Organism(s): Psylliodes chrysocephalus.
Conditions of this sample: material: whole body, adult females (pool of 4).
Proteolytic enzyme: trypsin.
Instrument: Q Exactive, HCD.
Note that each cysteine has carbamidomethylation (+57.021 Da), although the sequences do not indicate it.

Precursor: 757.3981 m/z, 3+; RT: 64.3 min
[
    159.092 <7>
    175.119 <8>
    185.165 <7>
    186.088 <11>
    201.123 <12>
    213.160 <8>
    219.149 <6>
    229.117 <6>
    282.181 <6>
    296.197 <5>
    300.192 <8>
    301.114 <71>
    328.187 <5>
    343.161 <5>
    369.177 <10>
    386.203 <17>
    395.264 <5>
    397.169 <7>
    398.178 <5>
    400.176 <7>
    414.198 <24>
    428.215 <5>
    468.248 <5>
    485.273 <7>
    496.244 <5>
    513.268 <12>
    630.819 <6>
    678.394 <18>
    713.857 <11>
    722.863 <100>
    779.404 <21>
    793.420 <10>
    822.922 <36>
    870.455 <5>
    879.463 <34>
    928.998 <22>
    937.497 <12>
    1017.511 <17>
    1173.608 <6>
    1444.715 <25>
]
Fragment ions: 175.119 = y1; 678.394 = y6; 793.420 = y7; 1017.511 = y9; 1173.608 = y11; 630.819 = y12²⁺; 1444.715 = y14; 722.863 = y14²⁺; 779.404 = y15²⁺; 822.922 = y16²⁺; 879.463 = y17²⁺; 928.998 = y18²⁺; 186.088 = b2; 301.114 = b3; 414.198 = b4; 513.268 = b5; 713.857 = y14-H2O²⁺; 870.455 = y17-H2O²⁺; 397.169 = b4-NH3; 496.244 = b5-NH3; 386.203 = a4; 485.273 = a5; 185.165 = int IV-CO; 201.123 = int IS; 213.160 = int IV; 229.117 = int DI; 282.181 = int VIS-H2O; 300.192 = int VIS; 328.187 = int DIV; 343.161 = int NDI; 428.215 = int PSSGV
Proposed peptide: ANDIVISLPSSGVHSN[Deamidated]GFSLVR 0.98
Modifications: deamidation on N16
Molecular formula: C99H160N28O33
Monoisotopic mass: 2269.1703 Da
Mass error: +1.0 ppm
Share of listed intensity explained: 90%
Protein match: Trifunctional purine biosynthetic protein adenosine-3 (PSYICH_LOCUS6474, A0A9P0CQ12)
Protein positions: 609-630